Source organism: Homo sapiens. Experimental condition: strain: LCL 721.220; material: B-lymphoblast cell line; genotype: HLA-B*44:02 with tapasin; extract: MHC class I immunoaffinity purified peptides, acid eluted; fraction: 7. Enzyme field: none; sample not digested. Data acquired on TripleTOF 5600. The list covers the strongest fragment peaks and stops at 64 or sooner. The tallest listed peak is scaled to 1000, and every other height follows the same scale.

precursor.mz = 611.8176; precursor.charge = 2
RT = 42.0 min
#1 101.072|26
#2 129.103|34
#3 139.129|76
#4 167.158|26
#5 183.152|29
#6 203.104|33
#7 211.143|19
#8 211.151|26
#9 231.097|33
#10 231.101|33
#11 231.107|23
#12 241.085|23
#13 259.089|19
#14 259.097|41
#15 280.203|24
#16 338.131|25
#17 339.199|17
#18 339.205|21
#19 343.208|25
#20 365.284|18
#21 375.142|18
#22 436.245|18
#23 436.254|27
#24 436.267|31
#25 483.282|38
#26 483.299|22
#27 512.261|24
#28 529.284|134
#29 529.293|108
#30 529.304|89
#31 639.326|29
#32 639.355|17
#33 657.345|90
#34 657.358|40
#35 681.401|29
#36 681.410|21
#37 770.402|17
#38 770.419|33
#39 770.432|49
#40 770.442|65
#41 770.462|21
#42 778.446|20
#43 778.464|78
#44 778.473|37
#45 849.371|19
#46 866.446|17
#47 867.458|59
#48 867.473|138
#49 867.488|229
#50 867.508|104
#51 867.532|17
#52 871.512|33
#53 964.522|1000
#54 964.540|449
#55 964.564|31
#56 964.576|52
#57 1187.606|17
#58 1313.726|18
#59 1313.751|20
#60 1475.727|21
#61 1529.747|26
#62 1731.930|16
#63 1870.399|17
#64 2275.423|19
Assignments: y4 at 529.284, y5 +Q at 657.345, y6 +L at 770.432, y7 +P at 867.488, y8 +P at 964.540, b2 +EE at 259.089, y4-NH3 at 512.261, b2-H2O at 241.085, b3-H2O at 338.131, a2 at 231.097, internal-PLQ at 339.205, internal-PPLQ at 436.254, Imm-Q at 101.072
Sequence: EEPPLQPARW, very strong, 99%
PTMs: none | Chemical formula: C56H83N15O16 | Calculated mass: 1221.6142 Da | Error: +5.3 ppm | Explained intensity: 29% | Cleavages seen: 5 of 9 | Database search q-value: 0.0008 | Protein: Ribosome biogenesis protein BOP1 (BOP1, Q14137) | Species: Homo sapiens | Measured neutral mass: 1221.621 Da